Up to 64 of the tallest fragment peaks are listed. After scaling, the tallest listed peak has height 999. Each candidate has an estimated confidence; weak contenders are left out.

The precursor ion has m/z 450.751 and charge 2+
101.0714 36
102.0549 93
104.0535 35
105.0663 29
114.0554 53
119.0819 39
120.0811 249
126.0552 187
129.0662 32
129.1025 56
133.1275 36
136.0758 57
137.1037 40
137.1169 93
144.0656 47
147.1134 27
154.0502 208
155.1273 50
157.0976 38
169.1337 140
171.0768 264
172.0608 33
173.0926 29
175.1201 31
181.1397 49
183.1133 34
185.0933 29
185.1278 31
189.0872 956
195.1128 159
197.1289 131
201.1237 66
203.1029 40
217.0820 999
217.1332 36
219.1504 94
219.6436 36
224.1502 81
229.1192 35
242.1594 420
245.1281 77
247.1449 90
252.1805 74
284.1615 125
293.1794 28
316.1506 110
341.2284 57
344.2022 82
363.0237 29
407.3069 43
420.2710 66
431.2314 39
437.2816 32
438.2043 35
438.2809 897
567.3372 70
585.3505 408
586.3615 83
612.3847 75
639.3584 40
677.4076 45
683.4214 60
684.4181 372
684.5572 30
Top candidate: SEVFPVSK[Label:13C(6)15N(2)]
Confidence: confident, 99%
Alternative assignments: nothing close
Elemental formula: C35[13C]6H65N7[15N]2O13
Monoisotopic mass: 899.4844 Da
Explained intensity: 72%
Cleavages seen: 6 of 7
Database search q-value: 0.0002
Protein's organism: Homo sapiens
Observed mass: 899.487 Da
Order not fixed by the main ion series: S1-E2
Ion assignments:
102.0549 → imm. E
120.0811 → imm. F
137.1169 → y1-H2O
155.1273 → y1
169.1337 → int PV-CO
189.0872 → a2
197.1289 → int PV
201.1237 → int EV-CO
217.0820 → b2
217.1332 → int FP-CO
219.1504 → int VF-CO
219.6436 → y4++
224.1502 → y2-H2O
229.1192 → int EV
242.1594 → y2
245.1281 → int FP
247.1449 → int VF
284.1615 → int PVS
293.1794 → y5++
316.1506 → b3
341.2284 → y3
420.2710 → y4-H2O
431.2314 → int FPVS
438.2809 → y4
567.3372 → y5-H2O
585.3505 → y5
684.4181 → y6

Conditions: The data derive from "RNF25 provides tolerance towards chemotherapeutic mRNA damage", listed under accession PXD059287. The sample was taken from Homo sapiens. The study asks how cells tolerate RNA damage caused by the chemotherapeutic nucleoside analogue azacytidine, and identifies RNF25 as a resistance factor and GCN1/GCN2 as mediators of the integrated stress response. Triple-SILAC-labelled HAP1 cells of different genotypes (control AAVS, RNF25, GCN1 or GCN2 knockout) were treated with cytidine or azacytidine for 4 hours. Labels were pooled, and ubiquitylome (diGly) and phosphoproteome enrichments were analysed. Recorded for this sample: strain: HAP1; material: cells; dose: 5 µM; time: 4 hours; extract: diGly (ubiquitin remnant) peptide enrichment. The protease here was trypsin. Instrument: Q Exactive Plus; fragmentation: HCD.